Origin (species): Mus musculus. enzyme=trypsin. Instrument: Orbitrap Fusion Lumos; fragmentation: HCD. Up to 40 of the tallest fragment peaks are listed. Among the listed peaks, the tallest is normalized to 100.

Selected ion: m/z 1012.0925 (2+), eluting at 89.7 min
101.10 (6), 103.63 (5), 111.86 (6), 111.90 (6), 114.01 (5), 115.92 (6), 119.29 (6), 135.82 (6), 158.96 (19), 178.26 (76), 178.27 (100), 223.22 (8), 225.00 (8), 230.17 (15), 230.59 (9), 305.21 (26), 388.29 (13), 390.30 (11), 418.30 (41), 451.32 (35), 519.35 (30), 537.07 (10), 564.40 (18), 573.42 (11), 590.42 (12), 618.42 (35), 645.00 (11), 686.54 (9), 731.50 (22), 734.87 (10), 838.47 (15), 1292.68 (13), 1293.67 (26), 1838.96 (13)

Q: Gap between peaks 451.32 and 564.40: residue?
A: The spacing comes out at 113.08. That corresponds to leucine or isoleucine (L/I), residue mass 113.08.

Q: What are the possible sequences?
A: [TMTpro]-LTVLPDELC[Carbamidomethyl]NLK[TMTpro]
Confidence in the match: 99%

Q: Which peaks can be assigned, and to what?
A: 418.30 = b1, 618.42 = b3, 451.32 = y1, 519.35 = b2, 305.21 = cleaved tag, 731.50 = b4, 564.40 = y2, 838.47 = y4, 1292.68 = y8, 590.42 = a3, 390.30 = a1

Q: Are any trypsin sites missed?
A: The peptide contains none.

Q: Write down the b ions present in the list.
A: b1, b2, b3 and b4.

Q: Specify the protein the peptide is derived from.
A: Leucine-rich repeat-containing protein 57 (Lrrc57, Q9D1G5), residues 74 to 85.